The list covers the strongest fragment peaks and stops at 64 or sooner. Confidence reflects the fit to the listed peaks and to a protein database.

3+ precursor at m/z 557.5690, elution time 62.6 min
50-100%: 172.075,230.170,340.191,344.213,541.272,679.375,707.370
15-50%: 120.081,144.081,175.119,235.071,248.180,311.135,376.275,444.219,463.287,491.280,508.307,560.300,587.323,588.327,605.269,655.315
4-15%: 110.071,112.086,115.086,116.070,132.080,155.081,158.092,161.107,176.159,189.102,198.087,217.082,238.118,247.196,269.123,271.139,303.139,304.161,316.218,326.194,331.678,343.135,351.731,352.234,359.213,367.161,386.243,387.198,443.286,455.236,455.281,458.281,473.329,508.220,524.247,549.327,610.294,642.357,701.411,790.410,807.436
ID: (+229.16)-NFS(+79.97)FM(+15.99)NPGM(+15.99)ER
Confidence in the match: confident
Modified residues: a TMT 6/10/11-plex tag on the N-terminus, phosphorylation on S3, oxidation on M5 and oxidation on M9
Chemical formula: C65[13C]4H105N17[15N]O24PS2
Explained intensity: 50%
Organism: Homo sapiens
Observed mass: 1669.685 Da
Matched peaks: 112.086: imm(R-NH3), 120.081: imm(F), 158.092: y1-NH3, 175.119: y1, 230.170: whole tag, 269.123: internal-NPG, 271.139: y5-CH4SO++, 303.139: y5++, 304.161: y2, 316.218: a1, 344.213: b1, 387.198: y3-CH4SO, 444.219: y4-CH4SO, 463.287: a2, 491.280: b2, 508.220: y4, 541.272: y5-CH4SO, 560.300: b3-H3PO4, 605.269: y5, 655.315: y6-CH4SO, 707.370: b4-H3PO4

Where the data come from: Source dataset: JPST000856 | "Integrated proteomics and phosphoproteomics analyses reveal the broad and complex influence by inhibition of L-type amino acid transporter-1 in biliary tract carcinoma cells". organism=Homo sapiens. The sample: strain: KKU-100; material: biliary tract cancer cells; extract: IMAC phosphopeptide enrichment. Enzyme: trypsin. Analysis was carried out on Q Exactive.